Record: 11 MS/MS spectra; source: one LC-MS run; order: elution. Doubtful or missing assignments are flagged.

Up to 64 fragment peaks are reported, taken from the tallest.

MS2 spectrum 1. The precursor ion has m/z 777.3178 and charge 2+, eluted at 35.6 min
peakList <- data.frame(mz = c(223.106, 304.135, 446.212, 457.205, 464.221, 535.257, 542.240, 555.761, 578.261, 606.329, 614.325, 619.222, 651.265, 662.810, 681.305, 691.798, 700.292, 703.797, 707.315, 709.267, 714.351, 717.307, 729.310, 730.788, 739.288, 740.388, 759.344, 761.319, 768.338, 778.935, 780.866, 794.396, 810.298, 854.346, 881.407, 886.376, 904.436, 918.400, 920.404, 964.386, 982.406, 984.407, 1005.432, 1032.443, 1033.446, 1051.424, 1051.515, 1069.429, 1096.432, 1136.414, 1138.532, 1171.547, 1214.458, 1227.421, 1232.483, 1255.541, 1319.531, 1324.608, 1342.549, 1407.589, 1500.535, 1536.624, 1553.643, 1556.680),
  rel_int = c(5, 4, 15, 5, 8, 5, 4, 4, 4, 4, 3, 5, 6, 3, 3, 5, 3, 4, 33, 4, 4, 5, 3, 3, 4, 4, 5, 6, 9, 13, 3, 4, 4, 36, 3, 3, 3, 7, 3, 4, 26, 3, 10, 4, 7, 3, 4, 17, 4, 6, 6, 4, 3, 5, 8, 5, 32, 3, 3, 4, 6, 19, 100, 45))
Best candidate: FSSYSQM(ox)ENW(ox)SR
Match confidence: 0.70
Lower-ranked matches: none
Annotation: 304.14 (b3-18); 446.21 (y3-18); 464.22 (y3); 578.26 (y4); 651.27 (y10-18^2+); 700.29 (b6); 703.80 (y11^2+); 707.32 (y5); 854.35 (y6); 918.40 (y7-64); 964.39 (y7-18); 982.41 (y7); 1005.43 (y8-64); 1051.42 (y8-18); 1069.43 (y8); 1232.48 (y9); 1319.53 (y10)

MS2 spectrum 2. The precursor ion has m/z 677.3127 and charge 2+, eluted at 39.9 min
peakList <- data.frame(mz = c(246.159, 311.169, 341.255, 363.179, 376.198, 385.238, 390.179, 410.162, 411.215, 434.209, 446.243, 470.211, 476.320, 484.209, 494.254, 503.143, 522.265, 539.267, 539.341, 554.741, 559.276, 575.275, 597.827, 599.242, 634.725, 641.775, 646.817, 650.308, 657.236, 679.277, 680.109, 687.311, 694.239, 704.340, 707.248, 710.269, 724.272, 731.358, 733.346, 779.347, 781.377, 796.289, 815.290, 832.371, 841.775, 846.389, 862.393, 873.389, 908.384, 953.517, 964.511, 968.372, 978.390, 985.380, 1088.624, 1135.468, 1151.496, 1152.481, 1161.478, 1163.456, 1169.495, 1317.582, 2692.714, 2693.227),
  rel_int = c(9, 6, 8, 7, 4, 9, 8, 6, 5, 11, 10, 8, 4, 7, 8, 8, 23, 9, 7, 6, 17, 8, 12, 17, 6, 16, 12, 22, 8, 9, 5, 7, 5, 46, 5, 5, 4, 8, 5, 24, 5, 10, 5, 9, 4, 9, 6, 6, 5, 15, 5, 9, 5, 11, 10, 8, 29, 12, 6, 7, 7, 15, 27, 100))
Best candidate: LAALEQEEAEAR with an aluminium ion in place of three protons (+23.958 Da); the site is not settled
Match confidence: 0.90
Lower-ranked matches: none
Protein match: Periplakin (PPL, O60437)
Annotation: 246.16 (y2); 446.24 (y4); 575.28 (y5); 650.31 (b6); 779.35 (b7); 832.37 (y7); 908.38 (b8); 968.37 (y8-17); 985.38 (y8); 1151.50 (y10-18); 1152.48 (y10-17); 1161.48 (b11-18); 1169.50 (y10)

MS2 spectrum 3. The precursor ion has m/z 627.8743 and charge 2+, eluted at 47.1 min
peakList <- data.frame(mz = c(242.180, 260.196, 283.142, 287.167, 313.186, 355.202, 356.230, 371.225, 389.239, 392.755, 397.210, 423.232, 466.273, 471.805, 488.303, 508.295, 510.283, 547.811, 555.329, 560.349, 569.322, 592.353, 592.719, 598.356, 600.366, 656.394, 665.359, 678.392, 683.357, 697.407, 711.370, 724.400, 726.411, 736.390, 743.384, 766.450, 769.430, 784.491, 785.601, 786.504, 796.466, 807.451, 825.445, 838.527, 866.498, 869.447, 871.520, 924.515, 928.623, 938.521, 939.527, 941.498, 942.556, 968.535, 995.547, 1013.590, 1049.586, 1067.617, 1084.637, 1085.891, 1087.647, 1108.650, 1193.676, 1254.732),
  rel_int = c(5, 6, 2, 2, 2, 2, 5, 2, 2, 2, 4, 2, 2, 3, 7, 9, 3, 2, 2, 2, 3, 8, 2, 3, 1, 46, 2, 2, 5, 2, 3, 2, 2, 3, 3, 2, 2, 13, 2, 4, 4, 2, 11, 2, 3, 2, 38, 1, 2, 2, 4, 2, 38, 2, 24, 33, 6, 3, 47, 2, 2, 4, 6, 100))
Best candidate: AVAAASKPAVEIK
Match confidence: 0.99
Lower-ranked matches: none
Precursor mass error: -0.2 ppm
Protein match: Cellular retinoic acid-binding protein 2 (CRABP2, P29373)
Annotation: 260.20 (y2); 313.19 (b4); 371.23 (y3-18); 389.24 (y3); 392.76 (y7^2+); 488.30 (y4); 592.35 (y12^2+); 656.39 (y6); 678.39 (b8-18); 784.49 (y7); 866.50 (b10); 871.52 (y8); 942.56 (y9); 995.55 (b11); 1013.59 (y10); 1067.62 (y11-17); 1084.64 (y11); 1108.65 (b12); 1254.73 (prec)

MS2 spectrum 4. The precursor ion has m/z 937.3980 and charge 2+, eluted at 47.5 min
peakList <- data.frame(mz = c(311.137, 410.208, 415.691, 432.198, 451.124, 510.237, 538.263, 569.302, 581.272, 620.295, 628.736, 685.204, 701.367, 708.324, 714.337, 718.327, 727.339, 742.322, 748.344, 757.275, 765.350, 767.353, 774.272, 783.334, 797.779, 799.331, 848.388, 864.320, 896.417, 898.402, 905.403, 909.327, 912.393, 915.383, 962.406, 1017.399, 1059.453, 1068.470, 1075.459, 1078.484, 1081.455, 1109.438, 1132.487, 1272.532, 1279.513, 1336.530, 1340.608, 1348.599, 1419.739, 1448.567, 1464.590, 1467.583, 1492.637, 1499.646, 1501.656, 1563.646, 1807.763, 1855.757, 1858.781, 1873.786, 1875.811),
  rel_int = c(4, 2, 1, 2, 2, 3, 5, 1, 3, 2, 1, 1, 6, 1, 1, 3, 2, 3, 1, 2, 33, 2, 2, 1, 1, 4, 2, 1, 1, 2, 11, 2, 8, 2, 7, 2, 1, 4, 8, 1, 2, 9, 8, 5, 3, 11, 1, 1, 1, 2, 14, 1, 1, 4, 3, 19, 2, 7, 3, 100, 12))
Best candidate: YFVQGM(ox)GYM(diox)PSASMTR
Match confidence: 0.80
Lower-ranked matches: YFVQGM(diox)GYMPSASM(ox)TR [0.05]
The fragments leave the site open.
Protein match: Protein NDRG1 (NDRG1, Q92597)
Annotation (top candidate): 311.14 (b2); 410.21 (b3); 538.26 (b4); 742.32 (b6); 799.33 (b7); 898.40 (b8-64); 905.40 (prec-64^2+); 912.39 (y8); 962.41 (b8); 1075.46 (y9); 1132.49 (y10); 1272.53 (y12-64); 1279.51 (y11); 1336.53 (y12); 1464.59 (y13); 1467.58 (b13); 1563.65 (y14); 1873.79 (prec)

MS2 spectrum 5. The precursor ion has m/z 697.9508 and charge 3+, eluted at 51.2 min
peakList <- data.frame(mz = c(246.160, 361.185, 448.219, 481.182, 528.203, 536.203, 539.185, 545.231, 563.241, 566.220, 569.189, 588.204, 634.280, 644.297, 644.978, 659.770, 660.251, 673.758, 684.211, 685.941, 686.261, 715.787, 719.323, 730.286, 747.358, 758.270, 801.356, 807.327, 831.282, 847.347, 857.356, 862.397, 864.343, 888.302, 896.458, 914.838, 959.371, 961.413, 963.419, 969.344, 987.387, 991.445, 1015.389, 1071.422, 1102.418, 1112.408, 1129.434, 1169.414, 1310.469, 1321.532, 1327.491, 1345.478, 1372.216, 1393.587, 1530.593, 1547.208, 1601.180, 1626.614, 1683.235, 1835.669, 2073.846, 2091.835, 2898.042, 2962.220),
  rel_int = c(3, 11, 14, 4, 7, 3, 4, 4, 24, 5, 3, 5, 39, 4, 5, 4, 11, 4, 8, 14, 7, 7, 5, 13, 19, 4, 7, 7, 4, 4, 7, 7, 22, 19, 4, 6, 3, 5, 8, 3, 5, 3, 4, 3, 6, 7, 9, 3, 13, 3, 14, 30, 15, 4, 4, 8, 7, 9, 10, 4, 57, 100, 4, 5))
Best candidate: GDRSEDFGVNEDLADSDAR, carrying an aluminium ion in place of three protons (+23.958 Da) at an undetermined site
Match confidence: 0.90
Lower-ranked matches: none
Protein match: Annexin A1 (ANXA1, P04083)
Annotation: 246.16 (y2); 361.19 (y3); 448.22 (y4); 528.20 (b5-17); 545.23 (b5); 563.24 (y5); 634.28 (y6); 684.21 (b6); 747.36 (y7); 831.28 (b7); 862.40 (y8); 888.30 (b8); 914.84 (b17-18^2+); 959.37 (b18^2+); 987.39 (b9); 991.45 (y9); 1327.49 (b12-18); 1345.48 (b12); 1530.59 (y14-17); 1626.61 (b15-18); 2091.84 (prec)

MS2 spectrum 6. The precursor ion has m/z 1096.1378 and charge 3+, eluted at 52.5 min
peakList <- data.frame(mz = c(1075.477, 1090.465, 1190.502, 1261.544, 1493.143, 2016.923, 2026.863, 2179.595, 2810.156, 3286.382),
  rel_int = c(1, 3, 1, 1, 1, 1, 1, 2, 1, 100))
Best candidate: SSQSSTLSHSNR(me)GSM(ox)YDGLADNYNYGTTSR
Match confidence: 0.15
Lower-ranked matches: SSQSSTLSHSNRGSM(ox)YD(me)GLADNYNYGTTSR [0.15]
The fragments leave the site open.
Annotation (top candidate): 1075.48 (y9); 1090.47 (prec-17^3+); 1190.50 (y10); 1261.54 (y11)

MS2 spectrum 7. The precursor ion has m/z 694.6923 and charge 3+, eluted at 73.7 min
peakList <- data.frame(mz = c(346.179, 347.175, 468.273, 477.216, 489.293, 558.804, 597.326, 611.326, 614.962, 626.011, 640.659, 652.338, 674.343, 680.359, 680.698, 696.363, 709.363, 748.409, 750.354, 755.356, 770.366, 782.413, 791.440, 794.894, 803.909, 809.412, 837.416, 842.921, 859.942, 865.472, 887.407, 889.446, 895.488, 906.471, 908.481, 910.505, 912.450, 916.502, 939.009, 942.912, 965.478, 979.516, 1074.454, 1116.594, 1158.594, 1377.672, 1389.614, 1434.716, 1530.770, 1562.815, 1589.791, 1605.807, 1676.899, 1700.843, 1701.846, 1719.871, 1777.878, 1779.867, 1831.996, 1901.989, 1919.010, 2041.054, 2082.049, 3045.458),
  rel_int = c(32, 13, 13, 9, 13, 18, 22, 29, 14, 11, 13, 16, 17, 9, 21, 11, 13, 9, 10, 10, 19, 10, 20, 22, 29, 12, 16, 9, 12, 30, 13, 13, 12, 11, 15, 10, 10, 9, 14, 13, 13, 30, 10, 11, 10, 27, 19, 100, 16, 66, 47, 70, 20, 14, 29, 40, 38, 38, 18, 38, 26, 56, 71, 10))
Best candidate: YSLIK(carb)GNFHAVYRDDLK
Match confidence: 0.90
Lower-ranked matches: none
Precursor mass error: -6.9 ppm
Protein match: Protein S100-A8 (S100A8, P05109)
Annotation: 346.18 (b3-18); 558.80 (y9^2+); 611.33 (y15^3+); 794.89 (y13-17^2+); 809.41 (y6); 859.94 (y14^2+); 908.48 (y7); 916.50 (y15^2+); 979.52 (y8); 1116.59 (y9); 1377.67 (y11); 1434.72 (y12); 1605.81 (y13); 1701.85 (y14-17); 1832.00 (y15); 1901.99 (y16-17); 1919.01 (y16)

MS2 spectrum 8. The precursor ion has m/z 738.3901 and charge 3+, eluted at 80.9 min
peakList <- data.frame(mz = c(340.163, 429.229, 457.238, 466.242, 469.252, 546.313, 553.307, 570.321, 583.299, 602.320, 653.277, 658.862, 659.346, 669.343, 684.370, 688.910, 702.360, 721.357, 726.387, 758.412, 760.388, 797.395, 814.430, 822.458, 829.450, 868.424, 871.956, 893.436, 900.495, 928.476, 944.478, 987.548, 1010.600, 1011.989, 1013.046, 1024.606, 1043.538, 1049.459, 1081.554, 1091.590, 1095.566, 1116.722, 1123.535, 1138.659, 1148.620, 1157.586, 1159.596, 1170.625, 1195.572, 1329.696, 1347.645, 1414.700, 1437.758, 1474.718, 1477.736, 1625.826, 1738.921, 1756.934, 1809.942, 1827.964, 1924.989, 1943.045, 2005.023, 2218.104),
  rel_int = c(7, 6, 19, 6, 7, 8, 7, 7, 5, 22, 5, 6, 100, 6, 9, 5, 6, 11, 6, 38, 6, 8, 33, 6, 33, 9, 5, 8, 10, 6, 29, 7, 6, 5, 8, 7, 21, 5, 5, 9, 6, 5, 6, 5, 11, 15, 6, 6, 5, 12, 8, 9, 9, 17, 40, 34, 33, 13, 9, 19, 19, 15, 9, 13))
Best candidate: TAVNALW(ox)GKVNVDAVGGEALGR
Match confidence: 0.30
Lower-ranked matches: none
Annotation: 457.24 (b5); 570.32 (b6); 602.32 (y6); 659.35 (y7); 684.37 (y14-17^2+); 758.41 (y8); 829.45 (y9); 944.48 (y10); 1043.54 (y11); 1157.59 (y12); 1170.63 (b11); 1437.76 (b14-18); 1625.83 (y16-18); 1738.92 (y17-18); 1756.93 (y17); 1809.94 (y18-18); 1827.96 (y18); 1924.99 (y19-17)

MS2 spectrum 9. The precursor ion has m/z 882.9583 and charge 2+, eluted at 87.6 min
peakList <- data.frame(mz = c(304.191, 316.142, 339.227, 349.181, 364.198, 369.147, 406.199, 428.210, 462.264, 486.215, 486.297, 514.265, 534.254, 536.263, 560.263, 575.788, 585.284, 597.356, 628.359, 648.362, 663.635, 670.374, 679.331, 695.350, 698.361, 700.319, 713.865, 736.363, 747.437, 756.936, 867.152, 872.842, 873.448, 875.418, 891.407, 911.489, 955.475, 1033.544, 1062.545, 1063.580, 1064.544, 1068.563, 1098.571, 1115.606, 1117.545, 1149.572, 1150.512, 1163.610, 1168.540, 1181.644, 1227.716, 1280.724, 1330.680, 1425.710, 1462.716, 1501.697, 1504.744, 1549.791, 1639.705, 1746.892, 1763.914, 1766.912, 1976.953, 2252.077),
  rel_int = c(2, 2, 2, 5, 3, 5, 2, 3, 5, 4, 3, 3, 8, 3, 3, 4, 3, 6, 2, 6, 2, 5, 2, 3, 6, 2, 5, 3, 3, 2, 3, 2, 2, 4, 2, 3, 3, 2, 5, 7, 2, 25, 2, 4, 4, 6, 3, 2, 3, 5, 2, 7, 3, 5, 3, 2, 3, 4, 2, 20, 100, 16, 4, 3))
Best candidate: AIVAIENPADVSVISSR and an aluminium ion in place of three protons (+23.958 Da), position not fixed by the fragments
Match confidence: 0.40
Lower-ranked matches: none
Annotation: 349.18 (y3); 462.26 (y4); 597.36 (b6); 648.36 (y6); 747.44 (y7); 1117.55 (b11); 1168.54 (y11)

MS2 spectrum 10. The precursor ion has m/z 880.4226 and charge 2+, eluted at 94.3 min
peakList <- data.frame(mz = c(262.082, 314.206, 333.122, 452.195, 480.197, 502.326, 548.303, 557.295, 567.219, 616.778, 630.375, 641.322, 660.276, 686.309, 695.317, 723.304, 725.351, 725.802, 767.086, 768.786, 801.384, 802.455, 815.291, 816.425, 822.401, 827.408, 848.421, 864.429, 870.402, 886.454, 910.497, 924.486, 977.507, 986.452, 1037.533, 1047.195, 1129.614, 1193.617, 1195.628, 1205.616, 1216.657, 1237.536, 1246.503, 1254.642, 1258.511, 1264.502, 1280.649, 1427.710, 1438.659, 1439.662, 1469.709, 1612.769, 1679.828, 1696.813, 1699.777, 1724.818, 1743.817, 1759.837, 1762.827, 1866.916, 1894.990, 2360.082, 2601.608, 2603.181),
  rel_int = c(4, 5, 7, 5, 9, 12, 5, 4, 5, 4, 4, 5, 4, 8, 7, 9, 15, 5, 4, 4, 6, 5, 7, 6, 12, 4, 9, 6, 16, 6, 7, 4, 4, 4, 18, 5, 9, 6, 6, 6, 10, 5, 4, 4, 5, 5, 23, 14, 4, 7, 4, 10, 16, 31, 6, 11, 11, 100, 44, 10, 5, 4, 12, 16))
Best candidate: M(ox)NAFSGVMM(diox)LQLLEK
Match confidence: 0.55
Lower-ranked matches: M(ox)NAFSGVM(diox)MLQLLEK [0.35]
The fragments leave the site open.
Protein match: Ethylmalonyl-CoA decarboxylase (ECHDC1, Q9NTX5)
Annotation (top candidate): 262.08 (b2); 333.12 (b3); 452.20 (a4); 480.20 (b4); 502.33 (y4); 567.22 (b5); 630.38 (y5); 695.32 (a7); 723.30 (b7); 848.42 (prec-64^2+); 1037.53 (y8); 1193.62 (y10); 1258.51 (b11); 1280.65 (y11); 1427.71 (y12); 1612.77 (y14); 1759.84 (prec)

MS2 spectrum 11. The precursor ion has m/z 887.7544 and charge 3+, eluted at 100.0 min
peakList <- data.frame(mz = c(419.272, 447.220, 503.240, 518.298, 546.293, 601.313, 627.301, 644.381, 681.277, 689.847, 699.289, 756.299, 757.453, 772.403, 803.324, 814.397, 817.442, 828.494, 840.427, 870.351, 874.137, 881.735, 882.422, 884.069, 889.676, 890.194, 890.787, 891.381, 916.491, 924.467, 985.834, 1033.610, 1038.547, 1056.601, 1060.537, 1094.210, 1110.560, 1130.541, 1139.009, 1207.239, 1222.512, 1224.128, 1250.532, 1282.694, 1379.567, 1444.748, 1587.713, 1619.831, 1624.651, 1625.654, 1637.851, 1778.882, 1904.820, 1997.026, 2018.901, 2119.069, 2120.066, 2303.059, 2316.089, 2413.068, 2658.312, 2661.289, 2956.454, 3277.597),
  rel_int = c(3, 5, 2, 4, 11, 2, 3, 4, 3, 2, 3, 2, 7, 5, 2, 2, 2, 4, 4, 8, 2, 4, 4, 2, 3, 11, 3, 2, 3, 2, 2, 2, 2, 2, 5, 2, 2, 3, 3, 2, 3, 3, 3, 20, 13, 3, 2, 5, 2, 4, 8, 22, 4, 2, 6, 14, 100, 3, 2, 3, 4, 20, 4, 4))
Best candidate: RDS(ph)FLGGGPGPEEPEDLALQLQQK
Match confidence: 0.85
Lower-ranked matches: none
Precursor mass error: -2.6 ppm
Protein match: BICD family-like cargo adapter 2 (BICDL2, A1A5D9)
Annotation: 601.31 (b5-98); 644.38 (y5); 681.28 (b5-18); 699.29 (b5); 756.30 (b6); 757.45 (y6); 803.32 (b15^2+); 828.49 (y7); 870.35 (b8); 1038.55 (y20^2+); 1056.60 (y9); 1250.53 (b12); 1282.69 (y11); 1379.57 (b13); 1619.83 (y14-18); 1637.85 (y14); 1904.82 (b18)

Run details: In terms of species, the sample is from Homo sapiens. Conditions of this sample: material: esophageal biopsy. Proteins were digested with trypsin. Spectra were acquired on timsTOF Pro 2.